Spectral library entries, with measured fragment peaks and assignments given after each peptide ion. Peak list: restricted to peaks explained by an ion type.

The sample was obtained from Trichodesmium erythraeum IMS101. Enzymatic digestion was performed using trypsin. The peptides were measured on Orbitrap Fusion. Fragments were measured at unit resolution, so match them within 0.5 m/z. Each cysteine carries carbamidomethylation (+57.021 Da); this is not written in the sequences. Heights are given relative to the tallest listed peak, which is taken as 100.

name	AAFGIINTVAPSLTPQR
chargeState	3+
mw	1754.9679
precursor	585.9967
157.05 = 25 (y(1)-18)
175.07 = 17 (y(1))
251.08 = 23 (y(4)^2)
383.12 = 21 (y(3)-17)
399.61 = 25 (y(7)^2)
400.19 = 28 (y(3))
432.16 = 10 (a(5))
435.08 = 15 (y(8)^2 or b(9)-18^2)
460.14 = 12 (b(5))
501.21 = 21 (y(4))
614.25 = 31 (y(5))
701.29 = 38 (y(6))
702.36 = 17 (y(6) iso1)
780.31 = 12 (y(7)-18)
798.34 = 100 (y(7))
799.33 = 39 (y(7) iso1)
869.34 = 44 (y(8))
870.35 = 17 (y(8) iso1)
//
Certainty: 0.99

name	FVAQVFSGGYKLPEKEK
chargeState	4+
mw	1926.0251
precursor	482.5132
129.04 = 92 (y(1)-18)
135.97 = 100 (imm Y)
146.96 = 26 (y(1))
219.12 = 85 (a(2))
247.10 = 45 (b(2))
258.08 = 18 (y(2)-18)
276.04 = 24 (y(2))
318.05 = 21 (b(3))
404.19 = 18 (y(3))
429.15 = 16 (b(4)-17)
446.17 = 50 (b(4))
545.17 = 25 (b(5))
574.70 = 26 (y(10)^2)
618.21 = 44 (y(11)^2)
630.28 = 83 (y(5))
631.27 = 39 (y(5) iso1)
691.78 = 19 (y(12)^2)
743.35 = 46 (y(6))
744.39 = 22 (y(6) iso1)
871.37 = 31 (y(7))
//
Certainty: 0.99

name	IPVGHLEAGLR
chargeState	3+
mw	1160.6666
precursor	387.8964
175.05 = 61 (y(1))
288.06 = 19 (y(2))
345.17 = 29 (y(3))
374.10 = 33 (b(7)^2)
399.15 = 29 (y(4)-17)
409.63 = 25 (b(8)^2)
416.22 = 100 (y(4))
417.22 = 28 (y(4) iso1)
545.26 = 88 (y(5))
546.20 = 42 (y(5) iso1)
658.26 = 77 (y(6))
795.35 = 19 (y(7))
852.37 = 44 (y(8))
853.42 = 26 (y(8) iso1)
//
Certainty: 0.99

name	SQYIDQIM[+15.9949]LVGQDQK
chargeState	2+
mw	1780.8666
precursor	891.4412
216.03 = 70 (b(2))
372.04 = 22 (y(3)-18)
379.05 = 24 (b(3))
390.19 = 22 (y(3))
474.13 = 18 (b(4)-18)
492.16 = 16 (b(4))
518.13 = 16 (y(4))
558.16 = 23 (y(5)-17)
575.19 = 100 (y(5))
576.20 = 26 (y(5) iso1)
674.30 = 19 (y(6))
707.20 = 24 (a(6))
718.24 = 18 (b(6)-17)
787.37 = 49 (y(7))
1290.52 = 17 (y(11))
//
Certainty: 0.99

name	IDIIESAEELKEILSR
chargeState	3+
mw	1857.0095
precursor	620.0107
201.06 = 82 (a(2))
229.00 = 100 (b(2))
262.10 = 25 (y(2))
329.93 = 30 (y(8)^3)
342.10 = 39 (b(3))
488.26 = 42 (y(4))
494.72 = 20 (y(8)^2)
550.24 = 29 (y(9)-17^2 or y(9)-18^2)
559.19 = 28 (y(9)^2)
594.74 = 26 (y(10)^2)
617.31 = 58 (y(5))
638.23 = 72 (y(11)^2)
702.73 = 65 (y(12)^2)
728.31 = 23 (y(6)-17)
745.31 = 93 (y(6))
746.37 = 58 (y(6) iso1)
750.29 = 22 (y(13)-17^2 or y(13)-18^2)
758.85 = 62 (y(13)^2)
815.90 = 24 (y(14)^2)
858.42 = 36 (y(7))
873.40 = 32 (y(15)^2)
987.47 = 90 (y(8))
988.44 = 59 (y(8) iso1)
1116.55 = 62 (y(9))
1187.54 = 46 (y(10))
1188.54 = 23 (y(10) iso1)
1274.56 = 71 (y(11))
1275.62 = 67 (y(11) iso1)
//
Certainty: 0.99